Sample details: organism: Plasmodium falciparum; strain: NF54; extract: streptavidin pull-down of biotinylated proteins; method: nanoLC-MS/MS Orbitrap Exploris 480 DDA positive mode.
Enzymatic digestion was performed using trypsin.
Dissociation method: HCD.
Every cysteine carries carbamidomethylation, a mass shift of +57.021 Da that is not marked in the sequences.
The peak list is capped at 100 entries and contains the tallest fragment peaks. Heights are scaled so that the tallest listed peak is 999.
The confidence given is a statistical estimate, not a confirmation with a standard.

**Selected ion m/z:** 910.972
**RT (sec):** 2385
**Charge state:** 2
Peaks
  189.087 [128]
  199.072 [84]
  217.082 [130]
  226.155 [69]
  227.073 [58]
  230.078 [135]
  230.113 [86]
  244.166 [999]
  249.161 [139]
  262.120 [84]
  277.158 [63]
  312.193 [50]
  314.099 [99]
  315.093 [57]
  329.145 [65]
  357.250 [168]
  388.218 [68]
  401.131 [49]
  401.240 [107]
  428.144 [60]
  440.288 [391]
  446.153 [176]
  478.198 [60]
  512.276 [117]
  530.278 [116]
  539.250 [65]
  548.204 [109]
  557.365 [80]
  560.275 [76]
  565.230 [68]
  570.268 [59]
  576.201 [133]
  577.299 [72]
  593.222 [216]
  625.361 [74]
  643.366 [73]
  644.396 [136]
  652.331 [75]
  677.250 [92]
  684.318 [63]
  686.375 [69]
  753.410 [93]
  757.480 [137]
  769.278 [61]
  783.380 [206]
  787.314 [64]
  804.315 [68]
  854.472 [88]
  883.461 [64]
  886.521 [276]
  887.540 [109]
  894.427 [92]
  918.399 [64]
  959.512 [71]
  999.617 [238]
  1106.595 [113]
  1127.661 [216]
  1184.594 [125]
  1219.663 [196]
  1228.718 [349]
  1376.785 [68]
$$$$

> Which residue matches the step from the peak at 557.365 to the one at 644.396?
Between the peaks lies a gap of 87.031, matching serine (S), for which the residue mass is 87.032.

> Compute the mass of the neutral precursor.
1819.929 Da, found by subtracting 1.00728 from the m/z and multiplying the difference by 2.

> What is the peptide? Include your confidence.
- DTDNFTQIEISSIIPK [99%]

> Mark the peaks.
ion	m/z
y2	244.166
y3	357.250
y5	557.365
y6	644.396
y7	757.480
y8	886.521
y9	999.617
y10	1127.661
y11	1228.718
b2	217.082
b4	446.153
b5	593.222
y2-H2O	226.155
b2-H2O	199.072
b3-H2O	314.099
b4-H2O	428.144
b5-NH3	576.201
b6-NH3	677.250
b7-H2O	804.315
b8-NH3	918.399
a2	189.087
a5	565.230
int DN	230.078
int TQ	230.113
int NF	262.120
int ISSI	401.240

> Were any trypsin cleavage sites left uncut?
Missed sites: 0.

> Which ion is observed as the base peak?
The peak at m/z 244.166 is assigned to y2, which represents the last 2 residues (PK), charge 1+.